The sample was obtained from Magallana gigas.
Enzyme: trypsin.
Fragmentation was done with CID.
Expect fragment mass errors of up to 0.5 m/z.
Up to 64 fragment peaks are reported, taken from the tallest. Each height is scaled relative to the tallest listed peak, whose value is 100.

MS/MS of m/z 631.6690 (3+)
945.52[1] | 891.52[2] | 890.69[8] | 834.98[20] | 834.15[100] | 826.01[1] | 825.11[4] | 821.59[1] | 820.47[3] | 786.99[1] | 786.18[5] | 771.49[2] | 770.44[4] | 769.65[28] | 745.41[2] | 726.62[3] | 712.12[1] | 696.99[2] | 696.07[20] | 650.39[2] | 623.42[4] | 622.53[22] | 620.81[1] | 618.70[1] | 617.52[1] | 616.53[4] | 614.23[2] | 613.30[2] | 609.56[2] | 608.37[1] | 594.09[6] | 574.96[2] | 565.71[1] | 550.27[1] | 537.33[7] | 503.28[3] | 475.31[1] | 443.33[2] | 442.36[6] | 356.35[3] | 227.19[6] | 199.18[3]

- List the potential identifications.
  ILEFFGLKAEEC(+71.04)PAVR - 90%

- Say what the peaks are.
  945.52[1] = y8+ | 891.52[2] = ? | 890.69[8] = y15++ | 834.98[20] = ? | 834.15[100] = y14++ | 826.01[1] = ? | 825.11[4] = y14-H2O++ | 821.59[1] = b7+ 13C | 820.47[3] = b7+ | 786.99[1] = ? | 786.18[5] = ? | 771.49[2] = ? | 770.44[4] = ? | 769.65[28] = y13++ | 745.41[2] = y6+ | 726.62[3] = b12++ | 712.12[1] = ? | 696.99[2] = ? | 696.07[20] = y12++ | 650.39[2] = ? | 623.42[4] = ? | 622.53[22] = y11++ | 620.81[1] = ? | 618.70[1] = ? | 617.52[1] = ? | 616.53[4] = ? | 614.23[2] = ? | 613.30[2] = ? | 609.56[2] = ? | 608.37[1] = ? | 594.09[6] = ? | 574.96[2] = b10++ | 565.71[1] = ? | 550.27[1] = ? | 537.33[7] = y9++ | 503.28[3] = b4+ | 475.31[1] = ? | 443.33[2] = y4+ 13C | 442.36[6] = y4+ | 356.35[3] = b3+ | 227.19[6] = b2+ | 199.18[3] = a2+

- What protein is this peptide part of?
  Protein disulfide-isomerase (CGI_10026048, K1Q6X5), residues 296 to 311; the same sequence is also encoded elsewhere (other genes: 5).